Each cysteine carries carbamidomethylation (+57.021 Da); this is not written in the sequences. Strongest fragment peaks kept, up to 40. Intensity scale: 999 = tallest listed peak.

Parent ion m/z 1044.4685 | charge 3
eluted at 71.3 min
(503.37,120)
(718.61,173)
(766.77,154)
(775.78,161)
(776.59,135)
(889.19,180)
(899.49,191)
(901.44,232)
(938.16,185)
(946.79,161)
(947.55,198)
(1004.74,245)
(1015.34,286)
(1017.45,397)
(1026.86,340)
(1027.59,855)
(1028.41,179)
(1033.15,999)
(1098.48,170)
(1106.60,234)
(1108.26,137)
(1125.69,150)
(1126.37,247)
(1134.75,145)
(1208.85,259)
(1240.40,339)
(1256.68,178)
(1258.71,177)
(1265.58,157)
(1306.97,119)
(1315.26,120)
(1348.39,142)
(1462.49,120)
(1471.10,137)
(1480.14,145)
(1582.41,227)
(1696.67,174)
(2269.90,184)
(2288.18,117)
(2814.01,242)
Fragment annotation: y5 503.37; y10 901.44; y11 1015.34; y15++ 718.61; y16++ 775.78; y19++ 889.19; y20++ 946.79; y24++ 1134.75; b13 1240.40; b17 1582.41; b18 1696.67; b19++ 899.49; b28++ 1315.26; b12-NH3 1108.26; b24-H2O 2269.90; y16-NH3++ or y16-H2O++ 766.77
Peptide call: GFNGGGLNM(ox)GGFDN(deam)GGLNTDGFNGGGLNTGGLR
Confidence: low, 60%
Other possibilities: GFNGGGLNM(ox)GGFDNGGLN(deam)TDGFNGGGLNTGGLR (very low, 15%); something else (very low, 25%)
Measured neutral mass: 3130.384 Da

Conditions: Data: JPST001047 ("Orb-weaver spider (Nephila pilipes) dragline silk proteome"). Sample origin: Nephila pilipes. Recorded for this sample: material: dragline silk. Protein cleavage by trypsin. Instrument: LTQ Orbitrap. Fragment masses are of low resolution, good to about 0.5 m/z.